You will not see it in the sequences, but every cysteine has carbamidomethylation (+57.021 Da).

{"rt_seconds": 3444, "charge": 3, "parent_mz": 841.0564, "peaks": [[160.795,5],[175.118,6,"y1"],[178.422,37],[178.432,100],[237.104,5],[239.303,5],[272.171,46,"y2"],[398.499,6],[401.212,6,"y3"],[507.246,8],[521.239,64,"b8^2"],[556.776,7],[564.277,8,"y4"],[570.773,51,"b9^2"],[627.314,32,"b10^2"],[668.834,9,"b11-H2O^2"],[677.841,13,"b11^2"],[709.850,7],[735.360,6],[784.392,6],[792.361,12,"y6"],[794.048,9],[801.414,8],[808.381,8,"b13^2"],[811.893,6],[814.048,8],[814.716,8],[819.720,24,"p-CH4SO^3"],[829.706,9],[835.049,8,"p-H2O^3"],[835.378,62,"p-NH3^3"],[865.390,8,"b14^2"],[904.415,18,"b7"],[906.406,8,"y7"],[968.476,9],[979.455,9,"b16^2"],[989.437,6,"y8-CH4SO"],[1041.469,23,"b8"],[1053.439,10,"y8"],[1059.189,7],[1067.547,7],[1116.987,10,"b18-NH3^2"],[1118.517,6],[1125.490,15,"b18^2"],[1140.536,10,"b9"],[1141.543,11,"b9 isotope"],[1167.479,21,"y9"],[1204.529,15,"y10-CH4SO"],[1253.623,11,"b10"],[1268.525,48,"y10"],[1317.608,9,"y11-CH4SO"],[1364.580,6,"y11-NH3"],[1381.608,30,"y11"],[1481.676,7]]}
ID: DQT(+27.99)IRFDHVITNM(+15.99)NNNYEPR
Conf.: low, 55%
Alternatives: (+27.99)-DQTIRFDHVITNM(+15.99)NNNYEPR (very low, 25%)
Too few site-determining ions to place the modification firmly.

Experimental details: The specimen is from Homo sapiens. Experimental condition: material: synovial fluid, immunoprecipitated; clinical group: rheumatoid arthritis. The digestion used trypsin. Instrument: Orbitrap Fusion Lumos; fragmentation: HCD.